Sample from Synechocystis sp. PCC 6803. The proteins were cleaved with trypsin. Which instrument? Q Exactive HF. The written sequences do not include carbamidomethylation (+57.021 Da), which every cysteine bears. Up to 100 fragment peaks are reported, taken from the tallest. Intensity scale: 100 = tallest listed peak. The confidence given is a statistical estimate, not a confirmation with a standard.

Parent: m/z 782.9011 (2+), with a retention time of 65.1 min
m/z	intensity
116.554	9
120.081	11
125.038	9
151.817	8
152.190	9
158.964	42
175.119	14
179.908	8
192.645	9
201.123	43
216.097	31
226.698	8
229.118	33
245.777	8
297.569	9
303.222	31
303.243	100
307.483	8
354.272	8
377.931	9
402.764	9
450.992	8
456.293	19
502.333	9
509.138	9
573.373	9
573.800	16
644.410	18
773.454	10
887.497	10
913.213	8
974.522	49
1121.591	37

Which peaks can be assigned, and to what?
120.081  immonium F
175.119  y(1)
201.123  a(2)
229.118  b(2)
502.333  y(4)
573.373  y(5)
644.410  y(6)
773.454  y(7)
887.497  y(8)
974.522  y(9)
1121.591  y(10)

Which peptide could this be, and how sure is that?
#1 DISQFSNEAATLLR | almost certain, 99%